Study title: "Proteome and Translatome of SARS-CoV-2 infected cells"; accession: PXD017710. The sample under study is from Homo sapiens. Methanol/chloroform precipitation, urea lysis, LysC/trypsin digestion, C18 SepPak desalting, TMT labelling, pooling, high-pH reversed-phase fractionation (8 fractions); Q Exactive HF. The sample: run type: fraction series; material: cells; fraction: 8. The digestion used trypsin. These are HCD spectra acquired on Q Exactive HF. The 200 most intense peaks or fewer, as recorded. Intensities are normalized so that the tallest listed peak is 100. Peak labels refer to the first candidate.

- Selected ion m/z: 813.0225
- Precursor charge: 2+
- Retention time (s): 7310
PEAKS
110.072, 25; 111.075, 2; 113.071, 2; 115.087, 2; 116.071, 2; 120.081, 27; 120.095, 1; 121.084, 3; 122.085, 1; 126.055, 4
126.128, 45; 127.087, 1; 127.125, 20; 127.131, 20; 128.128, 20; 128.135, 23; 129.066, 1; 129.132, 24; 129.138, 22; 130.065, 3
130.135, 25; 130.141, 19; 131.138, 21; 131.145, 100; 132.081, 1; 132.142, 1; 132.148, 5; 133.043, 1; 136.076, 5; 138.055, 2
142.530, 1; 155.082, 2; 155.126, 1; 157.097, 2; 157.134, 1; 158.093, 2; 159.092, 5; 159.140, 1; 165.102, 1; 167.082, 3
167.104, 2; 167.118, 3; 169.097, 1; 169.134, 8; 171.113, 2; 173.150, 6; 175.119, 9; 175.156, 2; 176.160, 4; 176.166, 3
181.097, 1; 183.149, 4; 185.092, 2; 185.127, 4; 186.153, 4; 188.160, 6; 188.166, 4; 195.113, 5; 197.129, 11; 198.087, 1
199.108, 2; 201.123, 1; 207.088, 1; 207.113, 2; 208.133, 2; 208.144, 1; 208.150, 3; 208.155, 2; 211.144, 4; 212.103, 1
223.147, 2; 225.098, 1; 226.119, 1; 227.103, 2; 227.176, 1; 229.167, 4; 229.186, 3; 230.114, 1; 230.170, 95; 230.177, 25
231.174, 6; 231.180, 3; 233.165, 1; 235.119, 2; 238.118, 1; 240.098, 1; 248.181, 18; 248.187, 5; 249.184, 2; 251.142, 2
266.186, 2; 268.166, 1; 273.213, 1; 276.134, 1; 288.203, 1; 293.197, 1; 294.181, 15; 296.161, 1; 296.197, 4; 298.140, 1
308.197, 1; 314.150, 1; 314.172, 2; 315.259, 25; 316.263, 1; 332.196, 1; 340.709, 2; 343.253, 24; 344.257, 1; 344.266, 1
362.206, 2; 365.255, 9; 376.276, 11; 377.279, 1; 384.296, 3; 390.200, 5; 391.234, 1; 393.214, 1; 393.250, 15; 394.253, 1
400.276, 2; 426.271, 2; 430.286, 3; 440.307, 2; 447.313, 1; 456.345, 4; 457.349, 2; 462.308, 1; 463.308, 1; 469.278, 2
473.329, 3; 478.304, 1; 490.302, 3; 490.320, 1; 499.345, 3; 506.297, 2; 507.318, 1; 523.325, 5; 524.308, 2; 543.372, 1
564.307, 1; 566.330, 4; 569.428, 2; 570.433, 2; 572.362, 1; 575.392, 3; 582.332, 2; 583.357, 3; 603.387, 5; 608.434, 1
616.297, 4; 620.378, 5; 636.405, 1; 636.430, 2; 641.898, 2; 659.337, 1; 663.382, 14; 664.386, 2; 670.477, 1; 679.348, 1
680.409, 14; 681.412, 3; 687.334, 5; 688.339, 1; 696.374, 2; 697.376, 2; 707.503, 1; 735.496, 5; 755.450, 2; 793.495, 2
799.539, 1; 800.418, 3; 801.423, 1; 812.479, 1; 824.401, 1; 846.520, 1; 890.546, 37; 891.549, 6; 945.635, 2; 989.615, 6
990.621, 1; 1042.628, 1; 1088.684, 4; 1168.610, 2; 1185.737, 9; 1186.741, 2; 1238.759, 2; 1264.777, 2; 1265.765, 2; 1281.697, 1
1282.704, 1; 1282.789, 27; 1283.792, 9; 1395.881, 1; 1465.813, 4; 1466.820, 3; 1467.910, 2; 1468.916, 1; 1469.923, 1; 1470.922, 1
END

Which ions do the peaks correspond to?
y1 +R 175.119, y2 +L 288.203, y5 +PPT 583.357, y6 +P 680.409, y6^2 340.709, y7 +L 793.495, y8 +P 890.546, y9 +V 989.615, y10 +V 1088.684, y11 +P 1185.737, y12 +P 1282.789, y12^2 641.898, b1 +[TMT6plex]-L 343.253, b2 +P 440.307, b4 +PV 636.430, b5 +V 735.496, b7 +PL 945.635, y1-17 158.093, y4-17 469.278, y5-17 566.330, y6-17 663.382, y6-17^2 332.196, y12-18 1264.777, y12-17 1265.765, a1 315.259, a4 608.434, a5 707.503, internal PPV 294.181, internal PPT 296.161, internal PVV 296.197, internal PLP 308.197, internal PPPT 393.214, internal PPVV 393.250, internal PPVVP 490.302, internal PPPTL 506.297, internal PPVVPL 603.387, whole tag 230.170, reporter ion 126.128, reporter ion 127.125, reporter ion 127.131, reporter ion 128.128, reporter ion 128.135, reporter ion 129.132, reporter ion 129.138, reporter ion 130.135, reporter ion 130.141, reporter ion 131.138, reporter ion 131.145, reporter ion+i 132.142, reporter ion+i 132.148, whole tag+i 231.174, a1+i 316.263, b1+i 344.257, internal PPVV+i 394.253, y6-17+i 664.386, y6+i 681.412, y8+i 891.549, y9+i 990.621, y11+i 1186.741, y12+i 1283.792

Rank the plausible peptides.
[TMT6plex]-LPPVVPLPPPTLR
Estimated confidence: 0.99

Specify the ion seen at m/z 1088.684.
That peak, m/z 1088.684, is y10: the last 10 residues (VVPLPPPTLR), charge 1+.

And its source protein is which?
Unconventional myosin-XVIIIa (MYO18A, Q92614), residues 207 to 219.

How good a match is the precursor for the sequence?
+1.6 ppm, based on a calculated m/z of 813.0212.

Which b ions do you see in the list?
b1, b2, b4, b5 and b7.